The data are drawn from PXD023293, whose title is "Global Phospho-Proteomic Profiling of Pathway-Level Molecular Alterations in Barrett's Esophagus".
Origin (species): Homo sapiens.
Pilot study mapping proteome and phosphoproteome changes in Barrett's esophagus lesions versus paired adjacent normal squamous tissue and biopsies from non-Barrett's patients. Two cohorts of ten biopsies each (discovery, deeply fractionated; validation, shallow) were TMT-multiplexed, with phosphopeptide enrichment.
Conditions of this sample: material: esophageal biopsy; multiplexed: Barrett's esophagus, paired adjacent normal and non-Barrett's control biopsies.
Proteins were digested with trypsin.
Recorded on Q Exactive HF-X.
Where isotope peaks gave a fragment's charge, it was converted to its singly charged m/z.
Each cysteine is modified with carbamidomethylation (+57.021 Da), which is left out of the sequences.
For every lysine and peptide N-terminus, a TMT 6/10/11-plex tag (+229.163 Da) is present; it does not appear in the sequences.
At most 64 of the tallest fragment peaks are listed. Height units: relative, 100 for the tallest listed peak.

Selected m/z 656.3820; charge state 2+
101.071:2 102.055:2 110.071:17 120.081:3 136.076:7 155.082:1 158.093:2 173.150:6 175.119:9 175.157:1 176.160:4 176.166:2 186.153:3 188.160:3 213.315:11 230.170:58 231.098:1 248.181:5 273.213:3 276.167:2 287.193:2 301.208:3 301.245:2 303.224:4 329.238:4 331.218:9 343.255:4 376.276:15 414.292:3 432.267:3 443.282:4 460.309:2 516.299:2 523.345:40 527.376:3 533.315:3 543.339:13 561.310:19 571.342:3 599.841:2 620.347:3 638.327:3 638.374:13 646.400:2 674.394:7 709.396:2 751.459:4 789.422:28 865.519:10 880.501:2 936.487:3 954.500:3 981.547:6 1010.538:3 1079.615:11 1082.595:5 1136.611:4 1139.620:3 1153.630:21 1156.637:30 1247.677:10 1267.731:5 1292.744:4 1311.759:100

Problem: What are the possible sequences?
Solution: TTEIN[+0.9840]FK
Confidence in the match: 0.99

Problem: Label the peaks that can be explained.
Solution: 102.055 immonium E, 120.081 immonium F, 230.170 intact tag, 303.224 a1, 331.218 b1, 376.276 y1, 432.267 b2, 523.345 y2, 533.315 a3, 561.310 b3, 638.374 y3, 646.400 a4, 674.394 b4, 751.459 y4, 789.422 b5, 880.501 y5, 936.487 b6, 981.547 y6, 1311.759 p

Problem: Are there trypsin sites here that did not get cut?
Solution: Count: 0.

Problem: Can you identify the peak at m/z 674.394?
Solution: The peak at m/z 674.394 is assigned to b4, which represents the first 4 residues (TTEI), charge 1+.

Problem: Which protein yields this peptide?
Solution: Cellular retinoic acid-binding protein 2 (CRABP2, P29373), residues 61 to 67; the same sequence is also encoded elsewhere (other genes: 1).